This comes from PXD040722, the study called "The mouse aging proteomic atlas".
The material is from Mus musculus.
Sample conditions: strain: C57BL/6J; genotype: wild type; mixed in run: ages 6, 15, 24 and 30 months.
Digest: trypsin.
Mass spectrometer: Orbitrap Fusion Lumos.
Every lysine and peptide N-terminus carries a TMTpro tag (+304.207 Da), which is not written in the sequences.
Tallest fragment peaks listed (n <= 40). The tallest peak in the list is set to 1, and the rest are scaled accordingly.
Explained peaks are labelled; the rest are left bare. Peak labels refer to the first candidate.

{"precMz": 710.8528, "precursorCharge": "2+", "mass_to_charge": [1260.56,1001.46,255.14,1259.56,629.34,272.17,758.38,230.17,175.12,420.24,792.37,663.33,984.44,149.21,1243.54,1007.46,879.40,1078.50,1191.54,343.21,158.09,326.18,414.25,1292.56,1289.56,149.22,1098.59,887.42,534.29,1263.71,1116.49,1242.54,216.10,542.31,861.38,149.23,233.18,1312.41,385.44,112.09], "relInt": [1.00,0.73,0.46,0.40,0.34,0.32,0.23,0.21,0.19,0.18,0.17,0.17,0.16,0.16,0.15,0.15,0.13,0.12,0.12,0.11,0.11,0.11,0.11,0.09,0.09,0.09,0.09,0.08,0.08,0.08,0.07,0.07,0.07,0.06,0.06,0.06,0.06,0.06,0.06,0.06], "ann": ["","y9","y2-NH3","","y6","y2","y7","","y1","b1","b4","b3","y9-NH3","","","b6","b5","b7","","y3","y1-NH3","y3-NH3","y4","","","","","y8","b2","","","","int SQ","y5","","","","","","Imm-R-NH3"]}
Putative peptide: DNEESQAAPR
Conf.: 0.99
Modified residues: only the fixed ones; Formula: C51[13C]7H94N16[15N]2O23; Mass error: -0.3 ppm; Matched intensity: 59%; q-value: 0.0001; Protein match: Tudor domain-containing protein 3 (Tdrd3, Q91W18); Protein positions: 84-93; Protein's organism: Mus musculus; Observed mass: 1419.691 Da; Order not shown by the fragments: none